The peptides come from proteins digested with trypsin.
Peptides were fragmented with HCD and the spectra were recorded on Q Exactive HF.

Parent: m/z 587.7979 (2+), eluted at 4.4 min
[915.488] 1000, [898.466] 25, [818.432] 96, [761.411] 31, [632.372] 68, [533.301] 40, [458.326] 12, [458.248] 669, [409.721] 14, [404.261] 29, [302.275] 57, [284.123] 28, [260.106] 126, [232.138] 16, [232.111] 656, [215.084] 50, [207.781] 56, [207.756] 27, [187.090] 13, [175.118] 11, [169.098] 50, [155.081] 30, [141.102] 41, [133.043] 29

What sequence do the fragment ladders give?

The neutral mass of the precursor (m/z 587.7979, 2+) is 1173.581 Da.

y ions in order from the C-terminus, measured from water plus a proton (19.018):
y1 175.118: +156.100 = R
y3 404.261: +229.143 = a gap that may be K + T (this step gives no order)
y4 533.301: +129.040 = E
y5 632.372: +99.071 = V
y6 761.411: +129.039 = E
y7 818.432: +57.021 = G
y8 915.488: +97.056 = P
MH+ minus the last y ion: 259.10 = a gap that may be C(+57.02) + V, or M + Q (this step gives no order)

These steps get as far as <259.10>PGEVE<229.143>R, leaving the gaps open.

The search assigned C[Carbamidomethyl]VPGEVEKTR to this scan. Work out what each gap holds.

C[Carbamidomethyl]V accounts for the 259.10 gap (calc. 259.099).
KT accounts for the 229.143 gap (calc. 229.143).
Total: 1173.581 Da calculated, 1173.581 Da from the precursor.

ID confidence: high, 99%
Fragment ions: 133.043 -> a1+ | 155.081 -> PG internal | 175.118 -> y1+ | 232.111 -> a2+ | 260.106 -> b2+ | 284.123 -> PGE internal | 404.261 -> y3+ | 409.721 -> y7++ | 458.248 -> y8++ | 533.301 -> y4+ | 632.372 -> y5+ | 761.411 -> y6+ | 818.432 -> y7+ | 898.466 -> y8-NH3+ | 915.488 -> y8+